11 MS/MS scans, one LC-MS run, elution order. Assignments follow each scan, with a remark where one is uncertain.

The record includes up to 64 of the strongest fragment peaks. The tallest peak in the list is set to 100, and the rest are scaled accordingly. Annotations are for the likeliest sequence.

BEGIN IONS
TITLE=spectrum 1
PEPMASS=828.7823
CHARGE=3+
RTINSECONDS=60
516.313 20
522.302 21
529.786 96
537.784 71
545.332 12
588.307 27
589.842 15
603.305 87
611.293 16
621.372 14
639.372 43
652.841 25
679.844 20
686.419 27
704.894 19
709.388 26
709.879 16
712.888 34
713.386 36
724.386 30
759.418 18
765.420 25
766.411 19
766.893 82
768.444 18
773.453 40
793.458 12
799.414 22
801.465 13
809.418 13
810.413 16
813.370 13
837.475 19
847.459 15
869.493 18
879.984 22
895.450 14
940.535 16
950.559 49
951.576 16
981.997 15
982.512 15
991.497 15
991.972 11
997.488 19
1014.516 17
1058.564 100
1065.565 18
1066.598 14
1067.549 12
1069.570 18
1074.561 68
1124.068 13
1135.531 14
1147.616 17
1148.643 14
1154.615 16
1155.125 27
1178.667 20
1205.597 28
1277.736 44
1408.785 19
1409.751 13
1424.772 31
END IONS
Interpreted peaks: 516.313 (y4) | 529.786 (y10 2+) | 603.305 (y11 2+) | 652.841 (y12 2+) | 686.419 (y6) | 709.388 (y13 2+) | 724.386 (b7) | 765.420 (y21 3+) | 766.893 (y14 2+) | 773.453 (y7) | 837.475 (b8) | 879.984 (y16 2+) | 950.559 (b9) | 1058.564 (y10) | 1147.616 (y21 2+) | 1178.667 (b11) | 1205.597 (y11) | 1277.736 (b12) | 1424.772 (b13)
Best hit: TSPPDILLLDIVM[Oxidation]PGMSGLDLLR with an M+2 precursor [75%] or TSPPDILLLDIVMPGM[Oxidation]SGLDLLR with an M+2 precursor [25%]

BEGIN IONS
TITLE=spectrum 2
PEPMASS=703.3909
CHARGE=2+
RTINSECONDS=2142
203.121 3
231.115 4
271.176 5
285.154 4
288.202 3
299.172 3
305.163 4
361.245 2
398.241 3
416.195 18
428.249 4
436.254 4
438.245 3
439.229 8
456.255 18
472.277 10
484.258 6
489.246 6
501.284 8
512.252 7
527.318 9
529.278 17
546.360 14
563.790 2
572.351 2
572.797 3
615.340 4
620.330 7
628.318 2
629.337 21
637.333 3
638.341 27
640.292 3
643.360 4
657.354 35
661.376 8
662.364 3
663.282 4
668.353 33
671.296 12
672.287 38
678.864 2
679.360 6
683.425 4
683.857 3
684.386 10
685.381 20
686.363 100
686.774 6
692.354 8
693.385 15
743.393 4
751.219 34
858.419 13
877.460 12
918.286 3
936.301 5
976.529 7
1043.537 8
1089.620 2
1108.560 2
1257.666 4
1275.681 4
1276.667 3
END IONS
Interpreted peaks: 361.245 (y3) | 428.249 (b4) | 439.229 (y8 2+) | 527.318 (b5) | 546.360 (y5) | 563.790 (b11-H2O 2+) | 572.797 (b11 2+) | 620.330 (b12-H2O 2+) | 629.337 (b12 2+) | 638.341 (y12 2+) | 693.385 (p-H2O 2+) | 743.393 (b7) | 858.419 (b8) | 877.460 (y8) | 976.529 (y9) | 1043.537 (b10) | 1089.620 (y10) | 1257.666 (b12) | 1275.681 (y12)
Best hit: KGEIVSEDGKTIK with an M+2 precursor [99%]
Elemental formula: C60H106N16O22; Monoisotopic mass: 1402.7668 Da; Share of listed intensity explained: 26%

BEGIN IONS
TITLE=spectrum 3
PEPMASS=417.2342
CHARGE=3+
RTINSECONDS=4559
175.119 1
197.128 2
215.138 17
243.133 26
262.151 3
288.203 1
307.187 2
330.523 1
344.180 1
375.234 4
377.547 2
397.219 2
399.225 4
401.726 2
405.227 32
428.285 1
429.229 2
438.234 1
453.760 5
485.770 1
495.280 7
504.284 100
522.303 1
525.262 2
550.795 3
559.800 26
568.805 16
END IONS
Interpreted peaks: 175.119 (y1) | 215.138 (a2) | 243.133 (b2) | 262.151 (y2) | 307.187 (b5 2+) | 344.180 (b3) | 375.234 (y3) | 397.219 (y6 2+) | 429.229 (b7-H2O 2+) | 438.234 (b7 2+) | 453.760 (y7 2+) | 485.770 (b8-H2O 2+) | 495.280 (y8-H2O 2+) | 504.284 (y8 2+) | 522.303 (y4) | 559.800 (y9-H2O 2+) | 568.805 (y9 2+)
Best hit: LQ[Deamidated]TIRDFLSR [99%]
Elemental formula: C55H92N16O17; Monoisotopic mass: 1248.6826 Da; Mass error: -1.5 ppm; Share of listed intensity explained: 81%

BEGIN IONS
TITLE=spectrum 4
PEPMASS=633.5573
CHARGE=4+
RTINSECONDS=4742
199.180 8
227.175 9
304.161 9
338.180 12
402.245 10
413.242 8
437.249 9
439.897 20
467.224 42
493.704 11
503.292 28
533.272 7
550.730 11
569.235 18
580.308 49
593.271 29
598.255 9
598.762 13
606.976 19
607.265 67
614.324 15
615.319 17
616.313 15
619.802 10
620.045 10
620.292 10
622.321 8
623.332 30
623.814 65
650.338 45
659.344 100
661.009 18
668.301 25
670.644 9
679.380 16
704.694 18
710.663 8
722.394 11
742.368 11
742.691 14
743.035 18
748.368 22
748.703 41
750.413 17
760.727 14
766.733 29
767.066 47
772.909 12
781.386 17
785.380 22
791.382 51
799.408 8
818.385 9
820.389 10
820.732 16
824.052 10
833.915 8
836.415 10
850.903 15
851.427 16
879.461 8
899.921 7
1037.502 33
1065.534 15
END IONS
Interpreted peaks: 402.245 (y3) | 439.897 (y11 3+) | 493.704 (b9 2+) | 503.292 (y4) | 550.730 (b10 2+) | 598.255 (b11-H2O 2+) | 598.762 (b11-NH3 2+) | 607.265 (b11 2+) | 614.324 (y5-H2O) | 615.319 (y5-NH3) | 650.338 (y11-H2O 2+) | 659.344 (y11 2+) | 661.009 (y17 3+) | 704.694 (y18 3+) | 748.368 (y19 3+) | 748.703 (y19 3+ isotope) | 772.909 (y13 2+) | 791.382 (y20 3+) | 820.389 (y21 3+)
Best hit: ASEMMGHIENLPLKDMTETLNR with an M+1 precursor [99%]
Elemental formula: C105H176N30O36S3; Monoisotopic mass: 2529.2026 Da; Share of listed intensity explained: 40%

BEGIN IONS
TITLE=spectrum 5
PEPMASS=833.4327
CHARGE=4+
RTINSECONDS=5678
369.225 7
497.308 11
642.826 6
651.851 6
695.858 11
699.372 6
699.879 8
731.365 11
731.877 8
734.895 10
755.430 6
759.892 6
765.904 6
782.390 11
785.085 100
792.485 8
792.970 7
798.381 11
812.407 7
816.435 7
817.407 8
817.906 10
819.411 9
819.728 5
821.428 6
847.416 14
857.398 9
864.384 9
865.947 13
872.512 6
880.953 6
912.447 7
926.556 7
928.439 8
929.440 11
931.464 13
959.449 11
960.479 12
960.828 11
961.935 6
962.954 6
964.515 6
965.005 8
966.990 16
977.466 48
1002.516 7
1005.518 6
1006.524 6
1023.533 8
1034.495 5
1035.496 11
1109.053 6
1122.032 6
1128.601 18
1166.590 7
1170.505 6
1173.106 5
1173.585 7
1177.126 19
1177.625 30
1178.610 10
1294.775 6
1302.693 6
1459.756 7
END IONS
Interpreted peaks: 642.826 (b12 2+) | 699.372 (b13 2+) | 699.879 (b13 2+ isotope) | 734.895 (b14 2+) | 755.430 (y7-NH3) | 765.904 (y14 2+) | 785.085 (y22 3+) | 821.428 (y15-H2O 2+) | 864.384 (b8) | 865.947 (y16 2+) | 931.464 (y17 2+) | 959.449 (b9-H2O) | 966.990 (y18 2+) | 977.466 (b9) | 1023.533 (y19 2+) | 1128.601 (y21 2+) | 1177.126 (y22 2+) | 1177.625 (y22 2+ isotope)
Best hit: EALHPSDNIPPLIAMAESEELDGKKVLDAAR with an M+1 precursor [90%]
Elemental formula: C144H237N39O49S; Monoisotopic mass: 3328.6973 Da; Share of listed intensity explained: 48%

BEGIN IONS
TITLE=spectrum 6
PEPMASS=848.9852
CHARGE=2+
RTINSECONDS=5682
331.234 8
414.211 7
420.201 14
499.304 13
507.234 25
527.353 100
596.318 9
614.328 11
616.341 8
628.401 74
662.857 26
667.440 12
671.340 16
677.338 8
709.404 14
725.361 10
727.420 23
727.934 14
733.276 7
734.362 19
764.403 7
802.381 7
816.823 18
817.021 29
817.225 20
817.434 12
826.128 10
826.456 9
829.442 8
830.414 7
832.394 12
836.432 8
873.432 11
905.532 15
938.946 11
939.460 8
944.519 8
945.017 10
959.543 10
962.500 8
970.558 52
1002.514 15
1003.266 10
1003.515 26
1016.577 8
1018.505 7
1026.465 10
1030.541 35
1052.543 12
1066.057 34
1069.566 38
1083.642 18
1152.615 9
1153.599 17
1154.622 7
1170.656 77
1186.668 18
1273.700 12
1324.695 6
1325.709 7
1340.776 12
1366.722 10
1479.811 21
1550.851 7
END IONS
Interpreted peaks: 331.234 (y3) | 414.211 (b4) | 527.353 (y5) | 596.318 (b6-H2O) | 614.328 (b6) | 628.401 (y6) | 709.404 (b7-H2O) | 727.420 (b7) | 970.558 (y9) | 1052.543 (b10-NH3) | 1069.566 (b10) | 1083.642 (y10) | 1152.615 (b11-H2O) | 1153.599 (b11-NH3) | 1170.656 (y11) | 1340.776 (y13) | 1366.722 (b13) | 1479.811 (b14) | 1550.851 (b15)
Best hit: GWLGISIQ[Deamidated]NVTPVIAK [90%] or GWLGISIQN[Deamidated]VTPVIAK [5%]
Elemental formula: C79H129N19O22; Monoisotopic mass: 1695.9560 Da; Mass error: -0.1 ppm; Share of listed intensity explained: 46%

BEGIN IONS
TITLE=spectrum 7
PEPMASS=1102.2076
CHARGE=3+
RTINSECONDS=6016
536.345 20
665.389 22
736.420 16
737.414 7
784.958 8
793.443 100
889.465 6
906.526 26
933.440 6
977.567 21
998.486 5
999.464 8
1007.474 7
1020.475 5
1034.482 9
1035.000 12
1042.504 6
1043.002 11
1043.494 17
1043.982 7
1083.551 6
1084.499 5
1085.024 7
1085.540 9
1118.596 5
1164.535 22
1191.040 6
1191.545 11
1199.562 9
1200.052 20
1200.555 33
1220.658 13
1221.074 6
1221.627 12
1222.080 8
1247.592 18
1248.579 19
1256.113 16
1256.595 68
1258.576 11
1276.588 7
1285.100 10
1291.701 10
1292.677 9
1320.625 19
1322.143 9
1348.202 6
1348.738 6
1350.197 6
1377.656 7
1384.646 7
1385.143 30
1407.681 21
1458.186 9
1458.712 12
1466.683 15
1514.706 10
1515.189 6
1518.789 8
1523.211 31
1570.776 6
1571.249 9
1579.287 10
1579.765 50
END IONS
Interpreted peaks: 536.345 (y4) | 665.389 (y5) | 736.420 (y6) | 793.443 (y7) | 906.526 (y8) | 977.567 (y9) | 1007.474 (b19 2+) | 1034.482 (b20-NH3 2+) | 1043.002 (b20 2+) | 1164.535 (b22 2+) | 1191.040 (b23-H2O 2+) | 1191.545 (b23-NH3 2+) | 1200.052 (b23 2+) | 1200.555 (b23 2+ isotope) | 1220.658 (y11) | 1247.592 (b24-H2O 2+) | 1256.595 (b24 2+) | 1276.588 (b25-NH3 2+) | 1285.100 (b25 2+) | 1291.701 (y12) | 1320.625 (b26 2+) | 1385.143 (b27 2+) | 1466.683 (b28 2+) | 1514.706 (b29-NH3 2+) | 1523.211 (b29 2+) | 1570.776 (b30-H2O 2+) | 1571.249 (b30-NH3 2+) | 1579.765 (b30 2+)
Best hit: LINLASAEGHPAQ[Deamidated]VMDMSFANQ[Deamidated]ALGAEYIIK [30%] or LINLASAEGHPAQ[Deamidated]VMDMSFAN[Deamidated]QALGAEYIIK [20%] or LIN[Deamidated]LASAEGHPAQVMDMSFANQ[Deamidated]ALGAEYIIK [20%] or LIN[Deamidated]LASAEGHPAQVMDMSFAN[Deamidated]QALGAEYIIK [10%]

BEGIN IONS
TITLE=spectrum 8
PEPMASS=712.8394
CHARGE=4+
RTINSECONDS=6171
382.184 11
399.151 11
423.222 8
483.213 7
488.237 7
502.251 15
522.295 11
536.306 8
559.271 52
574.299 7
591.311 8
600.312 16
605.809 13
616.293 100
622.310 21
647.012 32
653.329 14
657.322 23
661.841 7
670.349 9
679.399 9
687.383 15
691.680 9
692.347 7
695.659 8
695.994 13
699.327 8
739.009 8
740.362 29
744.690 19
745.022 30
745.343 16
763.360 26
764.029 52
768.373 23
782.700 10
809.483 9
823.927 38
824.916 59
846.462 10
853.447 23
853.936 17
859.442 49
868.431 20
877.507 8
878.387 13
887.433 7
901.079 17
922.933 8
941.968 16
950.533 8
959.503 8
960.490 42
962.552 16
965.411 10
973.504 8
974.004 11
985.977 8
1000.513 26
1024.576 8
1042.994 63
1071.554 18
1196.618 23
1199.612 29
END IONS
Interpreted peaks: 382.184 (y7 2+) | 483.213 (y9 2+) | 502.251 (y4) | 559.271 (y5) | 616.293 (y6) | 657.322 (b17 3+) | 695.659 (b18 3+) | 695.994 (b18 3+ isotope) | 744.690 (b19 3+) | 745.022 (b19 3+ isotope) | 745.343 (y7-H2O) | 763.360 (y7) | 768.373 (b13 2+) | 782.700 (b21 3+) | 824.916 (b14 2+) | 868.431 (b15 2+) | 878.387 (y8) | 901.079 (b24 3+) | 941.968 (b16 2+) | 965.411 (y9) | 1042.994 (b18 2+)
Best hit: SFKDDYVSTEHLLLSFSDFGGPEEK with an M+1 precursor [90%]
Elemental formula: C129H187N29O44; Monoisotopic mass: 2846.3287 Da; Share of listed intensity explained: 45%

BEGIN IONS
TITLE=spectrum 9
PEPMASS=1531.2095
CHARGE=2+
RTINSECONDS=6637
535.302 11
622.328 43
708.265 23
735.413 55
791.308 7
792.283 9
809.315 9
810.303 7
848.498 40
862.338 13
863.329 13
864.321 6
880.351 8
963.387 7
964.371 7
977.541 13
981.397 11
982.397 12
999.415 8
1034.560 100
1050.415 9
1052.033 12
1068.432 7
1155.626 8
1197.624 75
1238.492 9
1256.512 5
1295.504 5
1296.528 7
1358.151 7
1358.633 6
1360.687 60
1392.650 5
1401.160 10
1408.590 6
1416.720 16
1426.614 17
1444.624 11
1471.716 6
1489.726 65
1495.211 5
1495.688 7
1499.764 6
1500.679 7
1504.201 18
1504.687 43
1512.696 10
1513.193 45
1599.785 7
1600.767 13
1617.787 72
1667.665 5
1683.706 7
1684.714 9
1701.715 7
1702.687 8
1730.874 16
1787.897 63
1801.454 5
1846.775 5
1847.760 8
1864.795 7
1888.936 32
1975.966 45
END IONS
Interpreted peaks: 535.302 (y4) | 622.328 (y5) | 708.265 (b6-H2O) | 735.413 (y6) | 809.315 (b7-H2O) | 810.303 (b7-NH3) | 848.498 (y7) | 880.351 (b8-H2O) | 977.541 (y8) | 981.397 (b9-H2O) | 982.397 (b9-H2O isotope) | 999.415 (b9) | 1034.560 (y9) | 1068.432 (b10-H2O) | 1197.624 (y10) | 1256.512 (b12-H2O) | 1360.687 (y11) | 1392.650 (y25-NH3 2+) | 1401.160 (y25 2+) | 1426.614 (b14-H2O) | 1444.624 (b14) | 1471.716 (y12-H2O) | 1489.726 (y12) | 1599.785 (y13-H2O) | 1600.767 (y13-NH3) | 1617.787 (y13) | 1683.706 (b16-H2O) | 1684.714 (b16-NH3) | 1701.715 (b16) | 1730.874 (y14) | 1787.897 (y15) | 1846.775 (b17-H2O) | 1847.760 (b17-NH3) | 1864.795 (b17) | 1888.936 (y16) | 1975.966 (y17)
Best hit: Q[Deamidated]MSTNYTATSSTGLQEYYGEILSNVFR [55%] or QMSTN[Deamidated]YTATSSTGLQEYYGEILSNVFR [40%]

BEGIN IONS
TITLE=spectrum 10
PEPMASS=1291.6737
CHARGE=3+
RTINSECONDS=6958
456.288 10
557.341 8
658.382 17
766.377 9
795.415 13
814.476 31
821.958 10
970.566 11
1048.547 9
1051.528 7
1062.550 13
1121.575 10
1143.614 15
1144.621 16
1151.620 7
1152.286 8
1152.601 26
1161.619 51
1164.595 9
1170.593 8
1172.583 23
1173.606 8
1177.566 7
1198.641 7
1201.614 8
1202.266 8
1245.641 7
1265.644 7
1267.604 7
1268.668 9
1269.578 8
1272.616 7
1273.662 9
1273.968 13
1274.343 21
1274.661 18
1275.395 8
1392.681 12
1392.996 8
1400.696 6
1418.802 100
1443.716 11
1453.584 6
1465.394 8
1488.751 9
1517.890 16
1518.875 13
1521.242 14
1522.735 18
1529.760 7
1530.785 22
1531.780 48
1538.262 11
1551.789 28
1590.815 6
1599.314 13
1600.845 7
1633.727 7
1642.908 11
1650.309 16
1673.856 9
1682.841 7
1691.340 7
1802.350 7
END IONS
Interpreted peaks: 456.288 (y4) | 557.341 (y5) | 658.382 (y6) | 795.415 (b7) | 814.476 (y8) | 821.958 (y16 2+) | 970.566 (y10) | 1170.593 (b10) | 1267.604 (b12-NH3) | 1529.760 (y31-NH3 2+) | 1551.789 (b15) | 1642.908 (y16)
Best hit: AWVNPQVFLDGGPAVTLNGGSM[Oxidation]PLYADIGVGVTTPLAR with an M+3 precursor [45%] or AWVNPQVFLDGGPAVTLN[Deamidated]GGSM[Oxidation]PLYADIGVGVTTPLAR with an M+2 precursor [10%]

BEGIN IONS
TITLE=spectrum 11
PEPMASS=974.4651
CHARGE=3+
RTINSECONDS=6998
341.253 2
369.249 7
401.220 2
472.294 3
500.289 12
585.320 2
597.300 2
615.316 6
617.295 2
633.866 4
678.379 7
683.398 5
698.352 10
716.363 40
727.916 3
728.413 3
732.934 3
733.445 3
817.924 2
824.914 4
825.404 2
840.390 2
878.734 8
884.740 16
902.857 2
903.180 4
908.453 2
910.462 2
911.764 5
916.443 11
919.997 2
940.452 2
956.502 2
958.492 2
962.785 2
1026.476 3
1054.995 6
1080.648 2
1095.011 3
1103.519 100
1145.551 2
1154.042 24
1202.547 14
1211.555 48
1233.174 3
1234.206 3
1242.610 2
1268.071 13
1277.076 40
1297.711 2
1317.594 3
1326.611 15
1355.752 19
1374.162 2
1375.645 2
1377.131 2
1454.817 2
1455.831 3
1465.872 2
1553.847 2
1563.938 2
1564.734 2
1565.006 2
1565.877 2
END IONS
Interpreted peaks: 341.253 (a4) | 369.249 (b4) | 472.294 (a5) | 500.289 (b5) | 597.300 (b6-H2O) | 615.316 (b6) | 698.352 (b7-H2O) | 716.363 (b7) | 840.390 (y15 2+) | 884.740 (y25 3+) | 940.452 (y17 2+) | 1026.476 (y19 2+) | 1054.995 (y20 2+) | 1095.011 (y21-NH3 2+) | 1103.519 (y21 2+) | 1154.042 (y22 2+) | 1202.547 (y23-H2O 2+) | 1211.555 (y23 2+) | 1242.610 (b13) | 1268.071 (y24-H2O 2+) | 1277.076 (y24 2+) | 1317.594 (y25-H2O 2+) | 1326.611 (y25 2+)
Best hit: GIVVMN[Deamidated]TPGGN[Deamidated]TVTTAEHTMSLLMSMAR [90%]
Elemental formula: C121H205N33O42S4; Monoisotopic mass: 2920.3803 Da; Mass error: -2.3 ppm; Share of listed intensity explained: 73%

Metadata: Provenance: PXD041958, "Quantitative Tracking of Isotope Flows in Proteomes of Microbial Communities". The study develops a proteomic stable isotope probing method that identifies and quantifies 15N incorporation into thousands of proteins from microbial community samples. It was validated with acid mine drainage biofilm standards of known 15N enrichment and then used to follow 15N flow from established into regrowing biofilms over time. These runs are repeat injections of one dynamic SIP sample at the first time point. Chemoautotrophic acid mine drainage biofilms grown in laboratory bioreactors with (15NH4)2SO4 as nitrogen source; whole-cell protein extract digested and analysed by LC-MS/MS on an LTQ Orbitrap Velos with Orbitrap MS2. The sample: organism: acid mine drainage microbial community; material: biofilm; time: time point 0; setting: laboratory bioreactor, 40 °C, aerobic. Digestion of the proteins employed trypsin. Spectra were recorded on LTQ Orbitrap Velos using CID fragmentation.